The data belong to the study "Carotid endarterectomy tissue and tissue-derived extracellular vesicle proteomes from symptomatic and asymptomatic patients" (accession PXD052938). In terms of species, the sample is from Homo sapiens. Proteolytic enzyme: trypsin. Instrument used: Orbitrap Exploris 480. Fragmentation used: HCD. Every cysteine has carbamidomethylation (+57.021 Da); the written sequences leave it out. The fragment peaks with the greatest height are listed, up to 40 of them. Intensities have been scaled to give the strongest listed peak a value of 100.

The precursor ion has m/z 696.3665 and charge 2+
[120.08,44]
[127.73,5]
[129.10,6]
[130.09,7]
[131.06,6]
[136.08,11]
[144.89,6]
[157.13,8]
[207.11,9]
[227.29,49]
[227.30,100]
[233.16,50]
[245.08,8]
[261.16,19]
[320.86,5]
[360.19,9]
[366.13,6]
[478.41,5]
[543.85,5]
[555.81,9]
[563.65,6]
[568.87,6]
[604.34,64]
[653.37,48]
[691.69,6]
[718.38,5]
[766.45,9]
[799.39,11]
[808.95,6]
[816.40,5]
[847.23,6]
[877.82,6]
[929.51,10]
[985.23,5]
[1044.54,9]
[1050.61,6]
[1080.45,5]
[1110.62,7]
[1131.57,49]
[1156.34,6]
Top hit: IFSDYIPYVFK
Conf.: 99%
Modifications: none
Calculated monoisotopic mass: 1390.7173 Da
Precursor error: +0.8 ppm
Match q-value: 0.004
Protein's organism: Homo sapiens
Measured neutral mass: 1390.718 Da
Termini: one end was not made by the enzyme
Residues whose order the peaks leave open: I1-F2, P7-K11
Fragment annotation:
120.08,F immonium
129.10,y1-H2O
130.09,y1-NH3
136.08,Y immonium
233.16,a2
261.16,b2
360.19,internal-PYV
366.13,internal-SDY
653.37,y5
766.45,y6
929.51,y7
1044.54,y8
1131.57,y9